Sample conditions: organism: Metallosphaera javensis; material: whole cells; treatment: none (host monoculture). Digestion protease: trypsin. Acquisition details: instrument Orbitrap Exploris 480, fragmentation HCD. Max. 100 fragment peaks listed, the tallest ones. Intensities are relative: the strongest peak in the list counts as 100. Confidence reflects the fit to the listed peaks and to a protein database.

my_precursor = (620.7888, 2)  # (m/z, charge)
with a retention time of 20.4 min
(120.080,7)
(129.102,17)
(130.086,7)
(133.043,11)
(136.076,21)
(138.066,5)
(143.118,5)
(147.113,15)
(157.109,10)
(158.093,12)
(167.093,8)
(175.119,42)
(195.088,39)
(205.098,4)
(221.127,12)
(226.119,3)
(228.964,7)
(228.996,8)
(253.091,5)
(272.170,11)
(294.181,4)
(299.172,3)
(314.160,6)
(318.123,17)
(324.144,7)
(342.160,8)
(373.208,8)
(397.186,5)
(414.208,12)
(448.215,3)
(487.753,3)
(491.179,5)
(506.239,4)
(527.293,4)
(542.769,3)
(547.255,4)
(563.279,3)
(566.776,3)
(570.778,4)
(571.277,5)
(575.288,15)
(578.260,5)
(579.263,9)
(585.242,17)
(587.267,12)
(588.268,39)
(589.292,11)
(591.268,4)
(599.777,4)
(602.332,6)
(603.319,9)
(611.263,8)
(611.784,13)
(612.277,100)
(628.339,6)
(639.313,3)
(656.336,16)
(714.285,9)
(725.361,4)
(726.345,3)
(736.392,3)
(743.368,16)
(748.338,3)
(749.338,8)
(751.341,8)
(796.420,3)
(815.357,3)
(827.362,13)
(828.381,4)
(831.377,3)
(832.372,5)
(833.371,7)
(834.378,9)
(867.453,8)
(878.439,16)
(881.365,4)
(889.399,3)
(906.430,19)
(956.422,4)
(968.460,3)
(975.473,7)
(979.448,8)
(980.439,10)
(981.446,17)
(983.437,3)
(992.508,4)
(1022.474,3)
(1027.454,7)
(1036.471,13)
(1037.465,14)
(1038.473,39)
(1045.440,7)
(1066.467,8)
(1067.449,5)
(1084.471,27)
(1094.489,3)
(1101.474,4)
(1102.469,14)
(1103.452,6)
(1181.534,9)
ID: RGAEIESYC(cam)R
Estimated probability: 99%
Next best: none in contention
Elemental formula: C50H81N17O18S
Explained intensity: 46%
Bond coverage: 9 of 9
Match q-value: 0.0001
Neutral mass: 1239.563 Da
Stretches of unproven order: none
Fragment matches:
175.119 y1
585.242 y4
714.285 y5
827.362 y6
956.422 y7
1027.454 y8
1084.471 y9
414.208 b4
527.293 b5
656.336 b6
743.368 b7
906.430 b8
1066.467 b9
157.109 y1-H2O
158.093 y1-NH3
318.123 y2-NH3
1067.449 y9-NH3
397.186 b4-NH3
639.313 b6-NH3
725.361 b7-H2O
726.345 b7-NH3
889.399 b8-NH3
628.339 a6
878.439 a8
1038.473 a9
611.784 p-H2O^2
612.277 p-NH3^2
133.043 immonium C(cam)
136.076 immonium Y